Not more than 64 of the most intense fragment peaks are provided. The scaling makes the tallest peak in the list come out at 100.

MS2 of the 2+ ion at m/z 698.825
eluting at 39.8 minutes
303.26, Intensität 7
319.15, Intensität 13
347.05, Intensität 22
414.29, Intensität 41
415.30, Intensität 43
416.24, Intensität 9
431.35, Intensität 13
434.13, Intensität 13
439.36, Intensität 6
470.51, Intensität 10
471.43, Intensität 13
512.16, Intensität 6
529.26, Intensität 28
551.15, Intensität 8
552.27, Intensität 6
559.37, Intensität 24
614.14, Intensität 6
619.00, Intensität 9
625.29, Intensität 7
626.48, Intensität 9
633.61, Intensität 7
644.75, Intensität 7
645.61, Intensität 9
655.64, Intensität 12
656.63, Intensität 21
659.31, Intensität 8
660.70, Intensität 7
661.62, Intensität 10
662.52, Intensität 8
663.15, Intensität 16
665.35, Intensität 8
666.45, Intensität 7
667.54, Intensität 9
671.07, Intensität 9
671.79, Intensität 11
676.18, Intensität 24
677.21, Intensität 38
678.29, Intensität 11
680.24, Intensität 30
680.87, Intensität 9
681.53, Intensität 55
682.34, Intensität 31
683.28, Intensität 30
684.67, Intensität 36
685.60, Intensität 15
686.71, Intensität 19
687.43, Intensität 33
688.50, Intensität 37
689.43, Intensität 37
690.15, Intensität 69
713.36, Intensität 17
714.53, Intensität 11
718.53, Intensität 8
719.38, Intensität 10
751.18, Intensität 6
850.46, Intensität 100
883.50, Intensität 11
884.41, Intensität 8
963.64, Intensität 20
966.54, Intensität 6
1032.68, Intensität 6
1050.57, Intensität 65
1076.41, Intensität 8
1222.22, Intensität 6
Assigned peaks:
m/z 303.26: y2 +QR
m/z 431.35: y3 +Q
m/z 559.37: y4 +Q
m/z 687.43: y5 +Q
m/z 850.46: y6 +Y
m/z 963.64: y7 +I
m/z 1050.57: y8 +S
m/z 619.00: y9(2+) +W
m/z 347.05: b2 +C[+57.0215]W
m/z 434.13: b3 +S
m/z 966.54: b7
m/z 414.29: y3-NH3
m/z 1032.68: y8-H2O
m/z 529.26: b4-H2O
m/z 1076.41: b8-H2O
m/z 319.15: a2
m/z 690.15: prec-H2O(2+)
Sequence: C[+57.0215]WSIYQQQQR (confidence 99%)
PTMs: carbamidomethylation on C1
Molecular formula: C60H89N19O18S
Monoisotopic mass: 1395.6354 Da
Intensity explained: 40%
Bond coverage: 8 of 9
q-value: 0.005
Taxon: Saccharomyces cerevisiae
Order not shown by the fragments: Q9-R10

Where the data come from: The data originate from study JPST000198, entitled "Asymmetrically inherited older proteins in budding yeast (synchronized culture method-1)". Species: Saccharomyces cerevisiae. The protease used was trypsin. Acquisition was done on LTQ Orbitrap. Fragments were measured at unit resolution, so match them within 0.5 m/z.